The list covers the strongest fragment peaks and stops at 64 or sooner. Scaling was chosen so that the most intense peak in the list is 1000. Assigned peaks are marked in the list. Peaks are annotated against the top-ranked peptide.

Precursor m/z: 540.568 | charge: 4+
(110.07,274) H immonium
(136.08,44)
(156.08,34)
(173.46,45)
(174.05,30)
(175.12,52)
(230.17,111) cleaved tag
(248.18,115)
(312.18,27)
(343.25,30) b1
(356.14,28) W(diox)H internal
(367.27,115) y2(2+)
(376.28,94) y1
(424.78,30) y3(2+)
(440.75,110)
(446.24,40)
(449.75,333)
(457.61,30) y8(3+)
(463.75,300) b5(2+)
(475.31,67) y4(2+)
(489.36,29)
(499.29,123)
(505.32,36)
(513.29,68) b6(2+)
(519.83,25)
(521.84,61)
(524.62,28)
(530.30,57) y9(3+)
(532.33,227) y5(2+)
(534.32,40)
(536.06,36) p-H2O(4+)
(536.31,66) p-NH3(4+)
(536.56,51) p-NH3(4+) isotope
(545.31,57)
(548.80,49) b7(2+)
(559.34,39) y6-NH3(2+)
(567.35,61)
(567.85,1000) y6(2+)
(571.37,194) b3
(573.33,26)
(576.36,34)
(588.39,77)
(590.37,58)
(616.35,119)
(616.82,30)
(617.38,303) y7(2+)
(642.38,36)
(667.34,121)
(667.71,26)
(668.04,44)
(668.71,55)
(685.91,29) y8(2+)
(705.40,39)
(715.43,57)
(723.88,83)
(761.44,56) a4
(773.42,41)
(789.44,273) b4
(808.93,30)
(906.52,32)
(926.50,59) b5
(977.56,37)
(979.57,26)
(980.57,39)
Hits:
#1 (tmt)-ILDW(diox)HVANTDK(tmt)K(tmt) | 90%
Modified residues: a TMT 6/10/11-plex tag on the N-terminus, dioxidation on W4, a TMT 6/10/11-plex tag on K11 and a TMT 6/10/11-plex tag on K12 | Elemental formula: C89[13C]12H162N21[15N]3O27 | Share of listed intensity explained: 61% | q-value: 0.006 | Source protein: Transaldolase (TALDO1, P37837) | Protein positions: 193-204 | Protein's organism: Homo sapiens

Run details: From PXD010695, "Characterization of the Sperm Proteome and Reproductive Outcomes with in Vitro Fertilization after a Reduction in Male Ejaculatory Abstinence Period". The biological source of the sample is Homo sapiens. Conditions of this sample: material: sperm from semen; clinical group: normal. The digestion used trypsin. Fragment spectra were generated by HCD and measured on Orbitrap Fusion.